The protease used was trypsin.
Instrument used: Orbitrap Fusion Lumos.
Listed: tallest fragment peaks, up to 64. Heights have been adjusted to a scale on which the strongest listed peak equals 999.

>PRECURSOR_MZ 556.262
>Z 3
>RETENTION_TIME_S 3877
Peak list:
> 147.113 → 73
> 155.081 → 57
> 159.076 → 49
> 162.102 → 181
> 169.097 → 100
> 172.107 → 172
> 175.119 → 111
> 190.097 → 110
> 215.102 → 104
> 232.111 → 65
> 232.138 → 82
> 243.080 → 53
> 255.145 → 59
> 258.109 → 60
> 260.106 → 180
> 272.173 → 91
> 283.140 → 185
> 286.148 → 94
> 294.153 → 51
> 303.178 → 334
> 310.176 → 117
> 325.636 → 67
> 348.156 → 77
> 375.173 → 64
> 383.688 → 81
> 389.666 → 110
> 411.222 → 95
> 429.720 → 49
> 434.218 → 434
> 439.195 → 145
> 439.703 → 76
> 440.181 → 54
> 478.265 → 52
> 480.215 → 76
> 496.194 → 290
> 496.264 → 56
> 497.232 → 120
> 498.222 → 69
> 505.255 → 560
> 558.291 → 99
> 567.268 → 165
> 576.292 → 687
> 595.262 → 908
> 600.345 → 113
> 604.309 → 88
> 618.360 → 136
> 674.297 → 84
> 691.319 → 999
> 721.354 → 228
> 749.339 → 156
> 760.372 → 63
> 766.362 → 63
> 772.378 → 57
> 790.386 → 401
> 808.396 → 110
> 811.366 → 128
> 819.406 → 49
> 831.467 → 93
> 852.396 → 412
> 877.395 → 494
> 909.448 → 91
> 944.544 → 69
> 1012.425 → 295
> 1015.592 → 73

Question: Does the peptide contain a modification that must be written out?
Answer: No modifications to list.

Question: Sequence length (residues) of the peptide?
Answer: Residues: 16.

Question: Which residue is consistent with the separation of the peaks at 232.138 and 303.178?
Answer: Gap of 71.040 observed, consistent with residue mass 71.037 for alanine (A).

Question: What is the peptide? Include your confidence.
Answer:
* DWHGVPGQVDAAMAGR | high

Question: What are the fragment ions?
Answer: y1 = 175.12, y2 = 232.14, y3 = 303.18, y4 = 434.22, y5 = 505.26, y6 = 576.29, y7 = 691.32, y8 = 790.39, b4 = 496.19, b5 = 595.26, b7 = 749.34, b7^2 = 375.17, b8 = 877.40, y3-NH3 = 286.15, y8-H2O = 772.38, a5 = 567.27, internal PG = 155.08, internal VD = 215.10, internal DAA = 258.11, internal MAG = 260.11, internal PGQ = 283.14, internal HGV = 294.15, internal PGQVD = 497.23

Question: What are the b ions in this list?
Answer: b4, b5, b7 and b8.